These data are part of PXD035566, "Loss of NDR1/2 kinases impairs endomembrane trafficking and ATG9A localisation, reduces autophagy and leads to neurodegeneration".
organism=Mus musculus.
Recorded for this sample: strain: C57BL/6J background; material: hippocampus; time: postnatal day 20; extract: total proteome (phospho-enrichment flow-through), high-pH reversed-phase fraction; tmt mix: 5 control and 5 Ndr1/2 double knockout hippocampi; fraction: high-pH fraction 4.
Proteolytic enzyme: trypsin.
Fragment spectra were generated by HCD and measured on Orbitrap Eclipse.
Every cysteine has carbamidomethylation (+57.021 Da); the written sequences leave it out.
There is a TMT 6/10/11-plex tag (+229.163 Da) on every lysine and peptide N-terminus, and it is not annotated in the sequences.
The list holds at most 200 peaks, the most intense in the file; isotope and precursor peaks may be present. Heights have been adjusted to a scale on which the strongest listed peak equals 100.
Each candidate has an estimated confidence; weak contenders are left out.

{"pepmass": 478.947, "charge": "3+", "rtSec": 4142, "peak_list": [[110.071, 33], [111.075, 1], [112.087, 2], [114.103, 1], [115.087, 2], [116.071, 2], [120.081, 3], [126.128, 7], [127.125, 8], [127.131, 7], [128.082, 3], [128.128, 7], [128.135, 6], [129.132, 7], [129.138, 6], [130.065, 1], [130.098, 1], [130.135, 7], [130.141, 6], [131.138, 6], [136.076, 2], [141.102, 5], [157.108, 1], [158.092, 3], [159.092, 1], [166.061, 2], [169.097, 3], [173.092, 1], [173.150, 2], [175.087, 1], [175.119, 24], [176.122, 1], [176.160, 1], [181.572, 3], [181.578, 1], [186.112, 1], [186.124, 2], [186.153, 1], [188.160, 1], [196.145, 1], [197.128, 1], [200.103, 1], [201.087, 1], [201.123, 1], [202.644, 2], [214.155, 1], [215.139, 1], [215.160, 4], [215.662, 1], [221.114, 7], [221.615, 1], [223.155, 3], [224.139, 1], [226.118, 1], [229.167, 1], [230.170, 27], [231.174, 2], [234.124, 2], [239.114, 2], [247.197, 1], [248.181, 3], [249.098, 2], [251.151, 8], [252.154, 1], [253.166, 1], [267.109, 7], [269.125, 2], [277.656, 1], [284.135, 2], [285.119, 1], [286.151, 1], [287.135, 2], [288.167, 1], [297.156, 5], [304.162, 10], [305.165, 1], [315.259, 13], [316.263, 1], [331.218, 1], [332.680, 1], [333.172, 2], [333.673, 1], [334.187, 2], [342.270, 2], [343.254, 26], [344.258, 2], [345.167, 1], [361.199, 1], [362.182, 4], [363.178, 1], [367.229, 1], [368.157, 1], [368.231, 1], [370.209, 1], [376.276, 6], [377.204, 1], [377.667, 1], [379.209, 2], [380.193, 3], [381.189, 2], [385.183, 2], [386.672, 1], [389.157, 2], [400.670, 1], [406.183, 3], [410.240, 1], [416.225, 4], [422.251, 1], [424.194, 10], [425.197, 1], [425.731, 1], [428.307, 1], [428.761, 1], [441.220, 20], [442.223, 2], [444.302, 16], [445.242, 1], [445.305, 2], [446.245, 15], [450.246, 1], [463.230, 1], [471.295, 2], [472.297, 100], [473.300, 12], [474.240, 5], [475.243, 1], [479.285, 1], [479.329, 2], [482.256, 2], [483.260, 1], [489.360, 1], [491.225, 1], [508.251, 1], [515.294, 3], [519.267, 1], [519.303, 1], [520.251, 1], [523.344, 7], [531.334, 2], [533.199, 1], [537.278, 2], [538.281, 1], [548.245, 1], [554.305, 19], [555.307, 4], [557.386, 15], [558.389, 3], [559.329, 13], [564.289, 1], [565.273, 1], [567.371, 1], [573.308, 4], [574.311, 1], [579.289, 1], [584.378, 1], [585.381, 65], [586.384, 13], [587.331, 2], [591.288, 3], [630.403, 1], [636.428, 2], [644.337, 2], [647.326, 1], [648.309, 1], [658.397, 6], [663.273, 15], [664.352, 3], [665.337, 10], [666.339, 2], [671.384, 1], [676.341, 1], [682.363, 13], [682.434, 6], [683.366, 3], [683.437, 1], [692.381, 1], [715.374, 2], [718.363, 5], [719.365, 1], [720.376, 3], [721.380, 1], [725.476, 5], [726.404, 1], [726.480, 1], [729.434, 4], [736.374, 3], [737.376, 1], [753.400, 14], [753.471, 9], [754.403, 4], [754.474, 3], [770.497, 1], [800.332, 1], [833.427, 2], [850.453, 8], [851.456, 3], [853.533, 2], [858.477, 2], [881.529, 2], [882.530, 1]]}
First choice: IELPAQLHER, 0.99
Modifications: only the fixed ones; Chemical formula: C61[13C]4H108N17[15N]O18; Theoretical neutral mass: 1433.8194 Da; Intensity explained: 75%; Neutral mass: 1433.819 Da
Marked peaks: 472.297 b2 | 585.381 b3 | 110.071 imm. H | 230.170 whole tag | 343.254 b1 | 175.119 y1 | 441.220 y3 | 554.305 y4 | 444.302 a2 | 557.386 a3 | 753.400 y6 | 682.363 y5 | 315.259 a1 | 586.384 b3 M+1 | 473.300 b2 M+1 | 424.194 y3-NH3 | 665.337 y5-NH3 | 304.162 y2 | 753.471 b5 | 251.151 int. LH | 850.453 y7 | 127.125 tag reporter | 221.114 y3²⁺ | 126.128 tag reporter | 130.135 tag reporter | 129.132 tag reporter | 267.109 int. HE | 127.131 tag reporter | 128.128 tag reporter | 128.135 tag reporter | 129.138 tag reporter | 682.434 b4 | 130.141 tag reporter | 131.138 tag reporter | 141.102 int. PA-CO | 297.156 int. PAQ | 725.476 a5 | 362.182 int. LHE-H2O | 754.403 y6 M+1 | 555.307 y4 M+1 | 169.097 int. PA | 736.374 y6-NH3 | 158.092 y1-NH3 | 664.352 y5-H2O | 683.366 y5 M+1 | 851.456 y7 M+1 | 754.474 b5 M+1 | 223.155 int. LH-CO | 380.193 int. LHE | 558.389 a3 M+1 | 537.278 y4-NH3 | 881.529 b6 | 442.223 y3 M+1 | 249.098 int. HE-H2O | 239.114 int. HE-CO | 344.258 b1 M+1 | 287.135 y2-NH3 | 112.087 imm. R-NH3 | 666.339 y5-NH3 M+1 | 445.305 a2 M+1 | 333.172 y5-NH3²⁺ | 231.174 whole tag M+1 | 379.209 int. QLH | 833.427 y7-NH3 | 853.533 a6 | 508.251 int. QLHE | 332.680 y5-H2O²⁺ | 200.103 int. AQ | 221.615 y3²⁺ M+1 | 683.437 b4 M+1 | 726.480 a5 M+1 | 567.371 b3-H2O | 277.656 y4²⁺ | 425.197 y3-NH3 M+1 | 157.108 y1-H2O | 882.530 b6 M+1 | 737.376 y6-NH3 M+1 | 316.263 a1 M+1 | 450.246 int. AQLH | 410.240 int. LPAQ | 252.154 int. LH M+1 | 676.341 int. PAQLHE | 111.075 imm. H M+1 | 176.122 y1 M+1 | 425.731 y7²⁺ | 333.673 y5-NH3²⁺ M+1 | 538.281 y4-NH3 M+1 | 286.151 y2-H2O | 305.165 y2 M+1 | 377.204 y6²⁺